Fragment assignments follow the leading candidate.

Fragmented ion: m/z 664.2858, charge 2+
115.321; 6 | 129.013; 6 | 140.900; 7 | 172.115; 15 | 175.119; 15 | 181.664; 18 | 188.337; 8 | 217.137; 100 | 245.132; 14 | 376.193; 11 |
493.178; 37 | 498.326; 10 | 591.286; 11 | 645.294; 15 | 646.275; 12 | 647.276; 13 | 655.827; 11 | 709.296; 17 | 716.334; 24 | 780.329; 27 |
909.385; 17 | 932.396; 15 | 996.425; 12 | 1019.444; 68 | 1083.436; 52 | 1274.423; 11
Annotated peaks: 175.12 (y1 +R); 376.19 (y3 +NS); 709.30 (y6 +AM(ox)D); 780.33 (y7 +A); 1083.44 (y10 +SSE); 245.13 (b2 +MI); 645.29 (y6-CH4SO); 716.33 (y7-CH4SO); 1019.44 (y10-CH4SO); 217.14 (a2)
Suggested sequence: MISSEAAM(ox)DNSR [99%]
Modifications: oxidation on M8; Error: +2.0 ppm; Backbone bonds with an ion: 5 of 11; Protein: Possible acyl-CoA dehydrogenase FadE19 (MMGC) (fadE19, I6Y0W5); Residues: 335-346; Species: Mycobacterium tuberculosis; Residues the ladder does not order: M1-I2, S3-E5, A7-D9, N10-S11

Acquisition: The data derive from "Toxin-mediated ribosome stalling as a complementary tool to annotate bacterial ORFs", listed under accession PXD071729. The biological source of the sample is Mycobacterium tuberculosis H37Rv. Peptides were produced with trypsin as the protease. The spectra were recorded on Orbitrap Eclipse.